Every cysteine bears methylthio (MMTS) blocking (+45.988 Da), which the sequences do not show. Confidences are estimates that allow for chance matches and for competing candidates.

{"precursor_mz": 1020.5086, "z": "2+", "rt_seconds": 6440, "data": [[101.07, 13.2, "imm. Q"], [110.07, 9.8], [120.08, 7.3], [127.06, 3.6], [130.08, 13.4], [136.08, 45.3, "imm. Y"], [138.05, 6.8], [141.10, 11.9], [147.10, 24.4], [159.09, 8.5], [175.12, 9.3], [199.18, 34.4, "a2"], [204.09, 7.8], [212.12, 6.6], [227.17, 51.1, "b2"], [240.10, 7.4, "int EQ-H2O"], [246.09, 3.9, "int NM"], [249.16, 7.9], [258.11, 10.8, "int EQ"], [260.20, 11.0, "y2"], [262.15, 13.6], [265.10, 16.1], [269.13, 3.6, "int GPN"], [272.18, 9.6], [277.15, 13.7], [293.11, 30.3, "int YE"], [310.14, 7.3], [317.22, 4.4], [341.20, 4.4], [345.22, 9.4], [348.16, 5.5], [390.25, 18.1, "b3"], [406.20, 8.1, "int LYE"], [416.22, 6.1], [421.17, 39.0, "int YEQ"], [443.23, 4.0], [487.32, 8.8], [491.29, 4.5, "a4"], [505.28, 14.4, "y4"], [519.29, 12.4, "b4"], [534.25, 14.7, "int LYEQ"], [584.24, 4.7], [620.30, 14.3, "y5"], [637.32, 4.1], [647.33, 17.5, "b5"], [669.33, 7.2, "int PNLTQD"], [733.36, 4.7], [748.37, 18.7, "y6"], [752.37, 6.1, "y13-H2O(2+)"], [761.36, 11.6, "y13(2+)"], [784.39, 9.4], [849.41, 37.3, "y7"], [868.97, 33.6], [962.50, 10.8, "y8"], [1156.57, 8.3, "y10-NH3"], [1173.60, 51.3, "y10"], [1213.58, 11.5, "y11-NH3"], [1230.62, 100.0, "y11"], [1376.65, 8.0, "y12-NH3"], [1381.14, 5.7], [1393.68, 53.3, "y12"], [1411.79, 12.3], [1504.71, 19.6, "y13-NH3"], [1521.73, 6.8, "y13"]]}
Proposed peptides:
1. ILYEQYGPNLTQDNMIK [almost certain]
Calculated mass: 2039.0034 Da | Error: -0.4 ppm | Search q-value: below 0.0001 | Precursor neutral mass: 2039.003 Da | Order not shown by the fragments: P8-N9, N14-M15, I16-K17

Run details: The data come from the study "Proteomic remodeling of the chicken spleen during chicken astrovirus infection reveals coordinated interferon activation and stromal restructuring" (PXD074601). The sample is from Gallus gallus. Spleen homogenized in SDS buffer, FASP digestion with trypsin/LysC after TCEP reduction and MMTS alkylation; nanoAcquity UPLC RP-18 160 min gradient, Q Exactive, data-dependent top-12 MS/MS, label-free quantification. The digesting enzyme was trypsin. Mass spectrometer: Q Exactive.